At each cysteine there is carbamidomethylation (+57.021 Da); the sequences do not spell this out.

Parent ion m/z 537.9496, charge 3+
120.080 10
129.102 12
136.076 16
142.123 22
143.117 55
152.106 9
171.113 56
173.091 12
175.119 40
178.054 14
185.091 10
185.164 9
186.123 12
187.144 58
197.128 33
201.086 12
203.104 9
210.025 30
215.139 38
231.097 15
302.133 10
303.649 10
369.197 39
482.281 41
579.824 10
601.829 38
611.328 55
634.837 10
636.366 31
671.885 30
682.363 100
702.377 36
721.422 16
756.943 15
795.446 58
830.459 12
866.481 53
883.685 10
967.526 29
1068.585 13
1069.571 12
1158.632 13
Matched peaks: y1+ at 175.12 | y3+ at 369.20 | y4+ at 482.28 | y5+ at 611.33 | y6+ at 682.36 | y7+ at 795.45 | y8+ at 866.48 | y9+ at 967.53 | y10+ at 1068.59 | y12++ at 634.84 | b2+ at 215.14 | b2-H2O+ at 197.13 | a2+ at 187.14 | internal LG-CO at 143.12 | internal LG at 171.11 | internal TA at 173.09 | internal TT-H2O at 185.09 | internal EA at 201.09 | internal TT at 203.10 | internal TE at 231.10 | internal TEA at 302.13
Peptide candidates: {"LTEAETTALAELGHR": "99%"}
Modified residues: none
Molecular formula: C68H114N20O25
Calculated monoisotopic mass: 1610.8264 Da
Precursor error: +0.4 ppm
Matched intensity: 67%
Bonds covered: 11 of 14
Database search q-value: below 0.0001
Species: Amycolatopsis mediterranei
Order not fixed by the main ion series: L1-T2, A4-E5, G13-H14

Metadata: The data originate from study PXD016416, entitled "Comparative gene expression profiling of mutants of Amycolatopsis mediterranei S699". The sample was prepared from Amycolatopsis mediterranei S699. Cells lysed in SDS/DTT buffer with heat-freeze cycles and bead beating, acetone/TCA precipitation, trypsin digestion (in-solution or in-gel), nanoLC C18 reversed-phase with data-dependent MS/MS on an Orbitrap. Sample conditions: material: cells. The protein sample was treated with trypsin for digestion. Instrument of acquisition: Q Exactive.